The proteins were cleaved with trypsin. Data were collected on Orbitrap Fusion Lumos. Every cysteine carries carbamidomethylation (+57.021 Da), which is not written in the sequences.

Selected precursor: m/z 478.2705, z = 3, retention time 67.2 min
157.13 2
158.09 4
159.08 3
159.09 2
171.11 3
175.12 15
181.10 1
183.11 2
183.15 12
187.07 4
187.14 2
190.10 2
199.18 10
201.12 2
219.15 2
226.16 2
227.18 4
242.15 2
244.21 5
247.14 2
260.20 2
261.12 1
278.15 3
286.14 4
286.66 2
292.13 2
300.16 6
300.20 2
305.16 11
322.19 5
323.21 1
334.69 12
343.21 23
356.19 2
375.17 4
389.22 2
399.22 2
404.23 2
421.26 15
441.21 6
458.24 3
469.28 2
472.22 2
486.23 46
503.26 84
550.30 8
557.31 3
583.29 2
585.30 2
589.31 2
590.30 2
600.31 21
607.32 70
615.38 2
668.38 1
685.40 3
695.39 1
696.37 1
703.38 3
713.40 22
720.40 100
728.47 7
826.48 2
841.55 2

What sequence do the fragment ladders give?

The 3+ precursor ion, m/z 478.2705, has neutral mass 1431.790 Da.

Series: y; read from: C-terminus; start: water plus a proton (19.018):
y1 175.12: +156.10 = R
y2 322.19: +147.07 = F
y3 421.26: +99.07 = V
y4 550.30: +129.04 = E
y5 607.32: +57.02 = G
y6 720.40: +113.08 = L/I
The last y ion falls 712.40 short of MH+, which corresponds to a gap, not read here

b fragments, read from the N-terminus, starting with one proton (1.007):
b2 226.16: +225.15 = maybe K + P; order not shown
b3 389.22: +163.06 = Y
b4 503.26: +114.04 = N
b5 600.31: +97.05 = P
b6 713.40: +113.09 = L/I
b7 826.48: +113.08 = L/I

Combined: [gap 225.15]YNPLLGEVFR. These steps give only the mass of each gap. I and L are not distinguished.

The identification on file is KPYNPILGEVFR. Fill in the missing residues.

225.15: KP, 225.148 by calculation
The whole peptide comes to 1431.787 Da, against 1431.790 measured.

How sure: confident
Peak labels: 158.09: y1-NH3 | 159.08: GE-CO internal | 171.11: LG internal | 175.12: y1 | 187.07: GE internal | 199.18: IL-CO internal | 219.15: VF-CO internal | 226.16: b2 | 227.18: IL internal | 247.14: VF internal | 261.12: PY internal | 286.14: GEV internal | 300.16: LGE internal | 305.16: y2-NH3 | 322.19: y2 | 375.17: PYN internal | 389.22: b3 | 399.22: LGEV internal | 404.23: y3-NH3 | 421.26: y3 | 472.22: PYNP internal | 486.23: b4-NH3 | 503.26: b4 | 550.30: y4 | 583.29: b5-NH3 | 585.30: PYNPI internal | 589.31: y5-H2O | 590.30: y5-NH3 | 600.31: b5 | 607.32: y5 | 685.40: a6 | 695.39: b6-H2O | 696.37: b6-NH3 | 703.38: y6-NH3 | 713.40: b6 | 720.40: y6 | 826.48: b7